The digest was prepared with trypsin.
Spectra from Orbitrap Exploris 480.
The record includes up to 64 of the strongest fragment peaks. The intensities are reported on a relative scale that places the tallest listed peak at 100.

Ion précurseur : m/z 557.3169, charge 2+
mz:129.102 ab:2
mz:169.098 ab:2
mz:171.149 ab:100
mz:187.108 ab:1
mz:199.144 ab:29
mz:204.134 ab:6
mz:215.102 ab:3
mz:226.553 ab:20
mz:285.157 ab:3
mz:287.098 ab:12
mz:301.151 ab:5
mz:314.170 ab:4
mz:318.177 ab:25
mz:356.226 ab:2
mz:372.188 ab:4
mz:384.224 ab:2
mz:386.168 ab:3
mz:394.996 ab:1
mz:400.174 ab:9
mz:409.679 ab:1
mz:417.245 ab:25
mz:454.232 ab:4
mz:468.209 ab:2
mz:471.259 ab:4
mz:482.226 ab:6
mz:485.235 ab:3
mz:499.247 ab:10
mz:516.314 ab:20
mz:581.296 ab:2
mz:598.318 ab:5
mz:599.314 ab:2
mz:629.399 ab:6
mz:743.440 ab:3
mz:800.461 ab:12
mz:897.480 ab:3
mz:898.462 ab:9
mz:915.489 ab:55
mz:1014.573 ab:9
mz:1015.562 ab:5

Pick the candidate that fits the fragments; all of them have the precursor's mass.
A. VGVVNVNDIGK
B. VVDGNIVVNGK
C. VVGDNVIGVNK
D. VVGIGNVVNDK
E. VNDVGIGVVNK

Answer: B
Matched b and y ion counts: 2 for A, 12 for B, 7 for C, 3 for D and 5 for E.

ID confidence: very strong, 99%
Interpreted peaks: y1-H2O = 129.102, a2 = 171.149, y2-NH3 = 187.108, b2 = 199.144, y2 = 204.134, VD internal = 215.102, GNI internal = 285.157, DGN internal = 287.098, y3-NH3 = 301.151, b3 = 314.170, y3 = 318.177, GNIV internal = 384.224, VDGN internal = 386.168, y4 = 417.245, b5-NH3 = 468.209, b5 = 485.235, y5 = 516.314, b6-NH3 = 581.296, b6 = 598.318, y6 = 629.399, y7 = 743.440, y8 = 800.461, y9-H2O = 897.480, y9-NH3 = 898.462, y9 = 915.489